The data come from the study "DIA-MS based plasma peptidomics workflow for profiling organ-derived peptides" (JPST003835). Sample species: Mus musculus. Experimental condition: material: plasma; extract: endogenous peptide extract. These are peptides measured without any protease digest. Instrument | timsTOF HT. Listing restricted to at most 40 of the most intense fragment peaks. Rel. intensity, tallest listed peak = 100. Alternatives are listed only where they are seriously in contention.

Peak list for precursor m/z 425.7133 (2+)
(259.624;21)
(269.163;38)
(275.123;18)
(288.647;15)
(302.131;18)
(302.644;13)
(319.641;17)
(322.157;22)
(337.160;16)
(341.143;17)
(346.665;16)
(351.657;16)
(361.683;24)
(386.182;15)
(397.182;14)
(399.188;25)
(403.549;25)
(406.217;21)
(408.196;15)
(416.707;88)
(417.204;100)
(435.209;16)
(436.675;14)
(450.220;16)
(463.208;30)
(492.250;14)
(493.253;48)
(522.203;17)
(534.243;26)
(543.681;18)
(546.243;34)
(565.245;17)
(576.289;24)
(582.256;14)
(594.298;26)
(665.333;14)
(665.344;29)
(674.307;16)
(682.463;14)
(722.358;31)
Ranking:
1) QGATSHHL	0.99
Elemental formula: C35H55N13O12
Calculated monoisotopic mass: 849.4093 Da
Precursor error: +3.2 ppm
Share of listed intensity explained: 57%
Backbone bonds with an ion: 6 of 7
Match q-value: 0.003
Organism: Mus musculus
Precursor neutral mass: 849.412 Da
Order not fixed by the main ion series: H7-L8
Assignments: {"269.163": "y2", "275.123": "internal HH", "288.647": "y5-H2O 2+", "341.143": "b4-NH3", "351.657": "b7-NH3 2+", "361.683": "y7 2+", "397.182": "internal ATSH", "406.217": "y3", "416.707": "precursor-H2O 2+", "417.204": "precursor-NH3 2+", "463.208": "internal TSHH", "493.253": "y4", "565.245": "b6-NH3", "576.289": "y5-H2O", "582.256": "b6", "594.298": "y5", "665.333": "y6", "722.358": "y7"}